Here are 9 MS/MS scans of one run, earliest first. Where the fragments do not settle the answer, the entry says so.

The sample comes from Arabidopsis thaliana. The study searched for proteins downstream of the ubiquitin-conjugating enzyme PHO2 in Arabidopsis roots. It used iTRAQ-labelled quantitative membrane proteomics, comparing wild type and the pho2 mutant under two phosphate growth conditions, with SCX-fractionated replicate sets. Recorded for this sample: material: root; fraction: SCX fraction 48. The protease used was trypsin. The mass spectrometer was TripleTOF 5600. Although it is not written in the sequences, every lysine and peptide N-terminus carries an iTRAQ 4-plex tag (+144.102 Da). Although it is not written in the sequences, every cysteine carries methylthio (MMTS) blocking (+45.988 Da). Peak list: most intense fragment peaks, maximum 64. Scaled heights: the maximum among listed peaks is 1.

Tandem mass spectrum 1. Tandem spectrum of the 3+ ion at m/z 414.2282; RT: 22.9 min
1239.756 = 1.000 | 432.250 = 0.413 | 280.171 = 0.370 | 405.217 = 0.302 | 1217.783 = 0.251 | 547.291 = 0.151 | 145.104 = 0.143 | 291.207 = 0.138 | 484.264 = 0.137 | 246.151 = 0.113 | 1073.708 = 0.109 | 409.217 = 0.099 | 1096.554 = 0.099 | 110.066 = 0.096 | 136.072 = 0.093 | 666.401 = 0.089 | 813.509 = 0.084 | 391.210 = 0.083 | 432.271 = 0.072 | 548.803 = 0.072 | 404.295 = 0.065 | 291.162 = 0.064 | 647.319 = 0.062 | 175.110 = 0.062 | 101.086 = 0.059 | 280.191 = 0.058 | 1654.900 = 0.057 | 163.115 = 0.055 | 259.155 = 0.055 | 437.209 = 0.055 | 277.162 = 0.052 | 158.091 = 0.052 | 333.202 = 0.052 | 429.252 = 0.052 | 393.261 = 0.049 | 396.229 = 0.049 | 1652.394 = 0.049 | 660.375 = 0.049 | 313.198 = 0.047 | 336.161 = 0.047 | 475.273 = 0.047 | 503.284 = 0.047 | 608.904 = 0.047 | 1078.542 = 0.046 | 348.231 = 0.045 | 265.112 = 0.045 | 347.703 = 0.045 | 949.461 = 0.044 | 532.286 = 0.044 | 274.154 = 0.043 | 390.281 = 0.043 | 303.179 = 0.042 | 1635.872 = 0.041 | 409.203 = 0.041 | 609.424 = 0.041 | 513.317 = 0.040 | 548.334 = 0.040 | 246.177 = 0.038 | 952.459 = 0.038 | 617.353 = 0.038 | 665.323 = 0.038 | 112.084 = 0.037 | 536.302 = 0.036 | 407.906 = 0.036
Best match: unidentified

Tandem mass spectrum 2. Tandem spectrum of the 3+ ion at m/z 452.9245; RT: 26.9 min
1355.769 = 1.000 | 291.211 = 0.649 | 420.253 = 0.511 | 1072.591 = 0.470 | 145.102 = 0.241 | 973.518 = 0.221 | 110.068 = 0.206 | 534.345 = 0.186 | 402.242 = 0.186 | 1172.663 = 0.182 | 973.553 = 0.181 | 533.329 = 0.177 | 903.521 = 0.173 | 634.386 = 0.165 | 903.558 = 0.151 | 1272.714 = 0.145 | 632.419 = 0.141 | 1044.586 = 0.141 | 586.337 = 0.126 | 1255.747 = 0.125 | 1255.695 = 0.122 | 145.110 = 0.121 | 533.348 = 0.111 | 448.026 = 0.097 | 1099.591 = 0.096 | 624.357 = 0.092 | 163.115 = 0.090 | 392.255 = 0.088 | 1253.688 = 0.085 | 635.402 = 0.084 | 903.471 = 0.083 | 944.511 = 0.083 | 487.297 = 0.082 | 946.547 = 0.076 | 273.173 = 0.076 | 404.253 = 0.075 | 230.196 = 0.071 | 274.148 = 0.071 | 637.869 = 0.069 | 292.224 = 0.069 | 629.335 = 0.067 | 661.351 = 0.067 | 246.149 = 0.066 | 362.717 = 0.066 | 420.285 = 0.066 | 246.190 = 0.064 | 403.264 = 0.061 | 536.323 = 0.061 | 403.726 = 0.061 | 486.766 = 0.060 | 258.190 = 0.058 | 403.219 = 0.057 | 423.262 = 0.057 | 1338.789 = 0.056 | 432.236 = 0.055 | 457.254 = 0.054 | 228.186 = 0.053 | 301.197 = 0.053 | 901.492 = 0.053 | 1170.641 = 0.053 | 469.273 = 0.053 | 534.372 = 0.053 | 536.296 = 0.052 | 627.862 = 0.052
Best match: not identified

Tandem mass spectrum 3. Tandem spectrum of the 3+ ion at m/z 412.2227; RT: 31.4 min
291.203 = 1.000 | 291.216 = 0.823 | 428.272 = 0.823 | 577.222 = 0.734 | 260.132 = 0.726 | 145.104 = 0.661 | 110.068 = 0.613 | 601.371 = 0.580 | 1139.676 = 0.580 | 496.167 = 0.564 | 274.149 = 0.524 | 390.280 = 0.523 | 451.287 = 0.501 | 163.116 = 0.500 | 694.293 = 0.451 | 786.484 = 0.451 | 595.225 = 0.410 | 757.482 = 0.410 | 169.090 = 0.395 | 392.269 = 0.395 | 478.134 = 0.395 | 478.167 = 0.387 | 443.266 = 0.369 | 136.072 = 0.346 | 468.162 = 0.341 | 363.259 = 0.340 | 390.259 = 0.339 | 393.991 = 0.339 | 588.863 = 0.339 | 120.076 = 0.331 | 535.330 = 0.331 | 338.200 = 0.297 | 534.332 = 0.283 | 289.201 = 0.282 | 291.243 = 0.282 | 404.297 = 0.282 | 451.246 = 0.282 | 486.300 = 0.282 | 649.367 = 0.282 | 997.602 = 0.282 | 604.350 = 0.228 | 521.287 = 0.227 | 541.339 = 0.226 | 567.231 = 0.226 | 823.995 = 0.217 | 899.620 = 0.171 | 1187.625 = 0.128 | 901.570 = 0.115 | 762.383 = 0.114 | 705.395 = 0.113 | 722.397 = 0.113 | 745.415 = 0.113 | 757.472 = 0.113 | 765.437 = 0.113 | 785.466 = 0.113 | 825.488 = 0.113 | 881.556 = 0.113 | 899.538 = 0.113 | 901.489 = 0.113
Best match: DCSVVLHK (0.85)
Bond coverage: 6 of 7
Order taken from the database: C2-S3
Fragment assignments: {"imm. H": 110.068, "b1": 260.132, "y1": 291.216, "y2": 428.272, "a3": 468.162, "b3": 496.167, "a4": 567.231, "b4-H2O": 577.222, "b4": 595.225, "b5": 694.293}

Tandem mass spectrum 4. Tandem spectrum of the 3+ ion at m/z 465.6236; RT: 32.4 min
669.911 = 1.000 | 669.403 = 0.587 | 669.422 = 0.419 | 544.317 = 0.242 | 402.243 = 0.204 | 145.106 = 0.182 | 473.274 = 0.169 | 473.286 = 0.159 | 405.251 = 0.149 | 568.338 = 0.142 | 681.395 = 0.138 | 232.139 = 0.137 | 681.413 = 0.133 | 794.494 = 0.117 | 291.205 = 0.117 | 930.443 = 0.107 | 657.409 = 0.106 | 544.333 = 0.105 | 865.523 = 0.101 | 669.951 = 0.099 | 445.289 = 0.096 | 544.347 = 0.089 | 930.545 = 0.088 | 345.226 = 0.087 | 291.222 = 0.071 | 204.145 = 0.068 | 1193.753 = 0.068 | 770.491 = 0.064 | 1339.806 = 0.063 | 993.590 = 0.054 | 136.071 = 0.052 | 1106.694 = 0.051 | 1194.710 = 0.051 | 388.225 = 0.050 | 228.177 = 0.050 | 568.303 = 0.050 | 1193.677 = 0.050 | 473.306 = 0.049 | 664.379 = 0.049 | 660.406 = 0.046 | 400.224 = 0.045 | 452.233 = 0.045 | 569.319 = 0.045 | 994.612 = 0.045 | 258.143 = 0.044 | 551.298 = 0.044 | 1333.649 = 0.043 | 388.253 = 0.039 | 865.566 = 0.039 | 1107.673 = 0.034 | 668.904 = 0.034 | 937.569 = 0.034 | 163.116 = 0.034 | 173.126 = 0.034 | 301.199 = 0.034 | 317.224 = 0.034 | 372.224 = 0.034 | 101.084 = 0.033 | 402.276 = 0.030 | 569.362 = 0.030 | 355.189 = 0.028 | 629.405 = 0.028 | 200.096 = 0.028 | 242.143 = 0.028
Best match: unknown

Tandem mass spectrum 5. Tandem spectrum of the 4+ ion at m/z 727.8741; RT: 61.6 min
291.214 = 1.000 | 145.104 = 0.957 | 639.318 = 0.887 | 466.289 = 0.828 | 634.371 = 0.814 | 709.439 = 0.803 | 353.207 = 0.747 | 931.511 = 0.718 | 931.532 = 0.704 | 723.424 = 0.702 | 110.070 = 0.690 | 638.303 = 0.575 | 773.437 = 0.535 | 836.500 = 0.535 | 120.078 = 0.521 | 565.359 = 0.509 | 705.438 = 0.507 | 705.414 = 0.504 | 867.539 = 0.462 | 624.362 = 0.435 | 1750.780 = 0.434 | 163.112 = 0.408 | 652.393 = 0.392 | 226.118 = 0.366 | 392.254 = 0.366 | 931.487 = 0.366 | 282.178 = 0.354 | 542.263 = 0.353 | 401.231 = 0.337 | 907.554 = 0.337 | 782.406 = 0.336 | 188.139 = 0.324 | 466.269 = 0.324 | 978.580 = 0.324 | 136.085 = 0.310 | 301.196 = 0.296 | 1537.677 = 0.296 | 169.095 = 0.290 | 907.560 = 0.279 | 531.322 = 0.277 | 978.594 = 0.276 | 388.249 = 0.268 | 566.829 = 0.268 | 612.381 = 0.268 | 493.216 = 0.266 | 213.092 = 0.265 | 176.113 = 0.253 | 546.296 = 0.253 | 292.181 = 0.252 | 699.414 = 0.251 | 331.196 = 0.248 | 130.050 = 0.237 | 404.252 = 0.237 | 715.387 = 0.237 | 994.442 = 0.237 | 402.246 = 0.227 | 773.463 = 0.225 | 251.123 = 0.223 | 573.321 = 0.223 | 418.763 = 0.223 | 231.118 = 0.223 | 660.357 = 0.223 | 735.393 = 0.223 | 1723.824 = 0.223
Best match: no confident match

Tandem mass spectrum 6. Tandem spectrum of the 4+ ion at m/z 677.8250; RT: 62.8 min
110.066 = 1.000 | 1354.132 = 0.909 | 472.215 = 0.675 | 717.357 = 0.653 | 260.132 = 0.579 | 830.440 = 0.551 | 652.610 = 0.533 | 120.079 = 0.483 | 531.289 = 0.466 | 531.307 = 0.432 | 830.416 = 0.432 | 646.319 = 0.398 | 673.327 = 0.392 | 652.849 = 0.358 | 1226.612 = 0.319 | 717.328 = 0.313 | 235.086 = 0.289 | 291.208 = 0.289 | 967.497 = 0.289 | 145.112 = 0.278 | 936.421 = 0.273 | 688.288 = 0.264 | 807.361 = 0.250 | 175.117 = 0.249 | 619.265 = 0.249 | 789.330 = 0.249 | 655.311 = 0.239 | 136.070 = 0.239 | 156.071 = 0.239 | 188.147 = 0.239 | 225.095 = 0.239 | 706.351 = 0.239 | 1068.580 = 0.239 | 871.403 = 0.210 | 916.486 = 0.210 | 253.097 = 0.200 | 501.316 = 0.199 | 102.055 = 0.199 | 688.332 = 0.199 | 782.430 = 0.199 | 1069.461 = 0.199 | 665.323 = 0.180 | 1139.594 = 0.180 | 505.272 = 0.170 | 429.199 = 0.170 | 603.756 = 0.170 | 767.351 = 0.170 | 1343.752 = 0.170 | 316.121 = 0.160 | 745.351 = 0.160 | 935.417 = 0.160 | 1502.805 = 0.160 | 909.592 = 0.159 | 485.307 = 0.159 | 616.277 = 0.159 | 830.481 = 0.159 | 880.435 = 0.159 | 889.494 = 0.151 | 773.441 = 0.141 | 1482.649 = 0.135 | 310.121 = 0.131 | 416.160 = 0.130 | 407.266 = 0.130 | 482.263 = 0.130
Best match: no confident match

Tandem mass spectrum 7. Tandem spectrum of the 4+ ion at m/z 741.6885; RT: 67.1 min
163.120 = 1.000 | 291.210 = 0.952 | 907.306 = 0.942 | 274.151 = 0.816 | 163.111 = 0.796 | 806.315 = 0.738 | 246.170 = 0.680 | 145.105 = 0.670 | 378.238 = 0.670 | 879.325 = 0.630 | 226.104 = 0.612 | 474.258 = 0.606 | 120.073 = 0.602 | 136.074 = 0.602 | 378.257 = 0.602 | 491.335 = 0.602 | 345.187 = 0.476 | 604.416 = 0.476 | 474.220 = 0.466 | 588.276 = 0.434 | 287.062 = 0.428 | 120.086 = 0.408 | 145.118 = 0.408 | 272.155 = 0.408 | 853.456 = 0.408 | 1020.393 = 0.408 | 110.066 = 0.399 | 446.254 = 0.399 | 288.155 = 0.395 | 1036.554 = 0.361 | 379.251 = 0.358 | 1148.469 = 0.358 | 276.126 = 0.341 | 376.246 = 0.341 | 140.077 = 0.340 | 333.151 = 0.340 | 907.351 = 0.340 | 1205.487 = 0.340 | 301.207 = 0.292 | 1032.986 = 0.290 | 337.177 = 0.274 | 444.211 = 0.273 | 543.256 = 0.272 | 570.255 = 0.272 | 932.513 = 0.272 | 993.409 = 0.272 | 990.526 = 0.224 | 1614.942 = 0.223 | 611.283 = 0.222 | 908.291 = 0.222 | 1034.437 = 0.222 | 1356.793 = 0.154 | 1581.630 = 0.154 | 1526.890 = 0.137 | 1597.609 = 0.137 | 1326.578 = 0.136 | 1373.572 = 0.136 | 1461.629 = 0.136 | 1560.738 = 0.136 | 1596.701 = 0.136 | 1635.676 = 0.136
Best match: no confident match

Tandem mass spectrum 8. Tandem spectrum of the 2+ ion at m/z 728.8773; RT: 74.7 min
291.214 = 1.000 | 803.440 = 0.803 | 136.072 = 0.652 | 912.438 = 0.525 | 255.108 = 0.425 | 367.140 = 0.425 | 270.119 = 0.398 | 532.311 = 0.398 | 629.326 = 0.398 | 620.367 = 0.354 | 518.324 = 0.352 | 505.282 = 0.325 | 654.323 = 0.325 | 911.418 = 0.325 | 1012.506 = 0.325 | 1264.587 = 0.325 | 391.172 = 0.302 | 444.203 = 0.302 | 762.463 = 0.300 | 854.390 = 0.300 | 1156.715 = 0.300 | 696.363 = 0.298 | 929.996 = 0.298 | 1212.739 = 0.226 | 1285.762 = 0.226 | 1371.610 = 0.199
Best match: none found

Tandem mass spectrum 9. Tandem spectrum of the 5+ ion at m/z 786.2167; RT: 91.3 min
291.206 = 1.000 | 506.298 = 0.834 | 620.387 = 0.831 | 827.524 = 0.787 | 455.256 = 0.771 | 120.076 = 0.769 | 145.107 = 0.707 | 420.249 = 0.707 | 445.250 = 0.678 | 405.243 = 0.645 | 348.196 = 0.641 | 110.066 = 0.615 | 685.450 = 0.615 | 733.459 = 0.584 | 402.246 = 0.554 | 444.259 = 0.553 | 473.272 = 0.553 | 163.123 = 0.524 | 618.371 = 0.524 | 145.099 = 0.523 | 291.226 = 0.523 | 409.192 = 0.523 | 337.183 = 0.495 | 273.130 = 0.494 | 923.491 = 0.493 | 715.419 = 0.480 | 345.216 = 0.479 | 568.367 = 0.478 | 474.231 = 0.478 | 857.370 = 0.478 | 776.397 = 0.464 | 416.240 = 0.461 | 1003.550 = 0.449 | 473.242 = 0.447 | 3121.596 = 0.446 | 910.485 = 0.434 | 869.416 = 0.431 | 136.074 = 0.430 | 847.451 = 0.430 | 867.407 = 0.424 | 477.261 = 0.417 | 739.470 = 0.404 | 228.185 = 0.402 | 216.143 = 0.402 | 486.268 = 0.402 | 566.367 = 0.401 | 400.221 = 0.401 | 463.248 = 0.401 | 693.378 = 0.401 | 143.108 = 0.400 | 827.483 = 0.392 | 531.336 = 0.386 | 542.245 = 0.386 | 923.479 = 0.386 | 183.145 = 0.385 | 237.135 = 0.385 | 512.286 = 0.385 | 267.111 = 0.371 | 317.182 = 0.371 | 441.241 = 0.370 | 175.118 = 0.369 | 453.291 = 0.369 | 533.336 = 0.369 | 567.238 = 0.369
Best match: not identified